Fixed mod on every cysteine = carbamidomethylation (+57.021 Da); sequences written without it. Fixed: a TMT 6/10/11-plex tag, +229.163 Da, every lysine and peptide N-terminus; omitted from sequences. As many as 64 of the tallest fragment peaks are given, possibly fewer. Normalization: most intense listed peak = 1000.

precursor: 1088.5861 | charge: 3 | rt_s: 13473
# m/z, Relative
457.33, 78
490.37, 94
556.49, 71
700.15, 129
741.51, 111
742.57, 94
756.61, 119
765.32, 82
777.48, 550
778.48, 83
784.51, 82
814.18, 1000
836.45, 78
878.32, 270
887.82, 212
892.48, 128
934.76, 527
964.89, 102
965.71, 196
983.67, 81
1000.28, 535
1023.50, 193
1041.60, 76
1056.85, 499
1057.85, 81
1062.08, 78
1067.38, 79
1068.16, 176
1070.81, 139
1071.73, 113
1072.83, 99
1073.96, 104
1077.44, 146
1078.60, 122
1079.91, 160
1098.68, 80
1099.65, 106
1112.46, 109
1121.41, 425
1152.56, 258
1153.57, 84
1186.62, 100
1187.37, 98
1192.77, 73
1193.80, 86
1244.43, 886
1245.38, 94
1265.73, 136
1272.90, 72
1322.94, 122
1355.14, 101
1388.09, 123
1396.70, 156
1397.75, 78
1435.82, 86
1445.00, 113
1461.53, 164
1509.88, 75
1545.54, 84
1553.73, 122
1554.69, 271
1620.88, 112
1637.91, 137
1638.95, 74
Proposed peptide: LNVVEQEKIDQLMIEMDGTENK (99%)
Modified residues: only the fixed ones | Monoisotopic mass: 3262.7398 Da | Intensity explained: 68% | Backbone bonds with an ion: 17 of 21
Peak assignments: y2 = 490.37; y5 = 777.48; y6 = 892.48; y7 = 1023.50; y8 = 1152.56; y9 = 1265.73; y10 = 1396.70; y11 = 1509.88; y12 = 1637.91; y19^2 = 1355.14; y21^2 = 1461.53; b2 = 457.33; b3 = 556.49; b5 = 784.51; b7 = 1041.60; b8^2 = 700.15; b10^2 = 814.18; b11^2 = 878.32; b12^2 = 934.76; b13^2 = 1000.28; b14^2 = 1056.85; b15^2 = 1121.41; b16^2 = 1186.62; b17^2 = 1244.43; b18^2 = 1272.90; b20^2 = 1388.09; b21^2 = 1445.00; b21-18^2 = 1435.82; b9^2 or a5 = 756.61; y15^2 or b15-18^2 = 1112.46; y5+i = 778.48; y8+i = 1153.57; y10+i = 1397.75; y12+i = 1638.95

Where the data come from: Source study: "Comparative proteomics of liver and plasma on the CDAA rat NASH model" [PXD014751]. Sample species: Rattus norvegicus. Sample conditions: strain: Han Wistar (RjHan:WI); time: 12 weeks on diet; diet: CDAA and CSAA animals mixed in one TMT plex. Enzyme used for proteolysis: trypsin. Note that the data were acquired on Orbitrap Fusion Lumos with CID fragmentation. Expect fragment mass errors of up to 0.5 m/z.